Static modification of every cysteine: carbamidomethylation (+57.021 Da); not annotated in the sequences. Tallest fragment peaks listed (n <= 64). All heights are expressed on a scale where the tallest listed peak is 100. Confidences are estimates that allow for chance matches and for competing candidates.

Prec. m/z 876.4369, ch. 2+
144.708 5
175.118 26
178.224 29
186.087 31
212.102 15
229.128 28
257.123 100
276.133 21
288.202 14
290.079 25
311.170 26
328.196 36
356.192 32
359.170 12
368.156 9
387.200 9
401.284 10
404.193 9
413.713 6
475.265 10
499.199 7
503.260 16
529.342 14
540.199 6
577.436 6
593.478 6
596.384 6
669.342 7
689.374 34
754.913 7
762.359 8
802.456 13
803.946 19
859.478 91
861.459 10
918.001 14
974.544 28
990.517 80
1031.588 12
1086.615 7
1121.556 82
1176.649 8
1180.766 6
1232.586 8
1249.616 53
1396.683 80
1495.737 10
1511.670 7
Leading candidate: GGAAVFQMMGLCQILR (very likely, 90%)
PTMs: only the fixed ones
Formula: C75H126N22O20S3
Precursor error: -5.0 ppm
Bonds covered: 13 of 15
Taxon: Mycolicibacterium smegmatis
Peak annotations: y1 at 175.118 | y2 at 288.202 | y3 at 401.284 | y4 at 529.342 | y5 at 689.374 | y6 at 802.456 | y7 at 859.478 | y8 at 990.517 | y9 at 1121.556 | y10 at 1249.616 | y11 at 1396.683 | b3 at 186.087 | b4 at 257.123 | b5 at 356.192 | b6 at 503.260 | b8 at 762.359 | y10-NH3 at 1232.586 | a4 at 229.128 | a5 at 328.196 | a6 at 475.265 | int(FQ) at 276.133

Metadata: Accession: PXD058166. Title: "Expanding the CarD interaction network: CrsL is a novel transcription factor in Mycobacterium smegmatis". The biological source of the sample is Mycolicibacterium smegmatis. The peptides come from proteins digested with trypsin. Acquisition details: instrument Orbitrap Fusion Lumos, fragmentation HCD.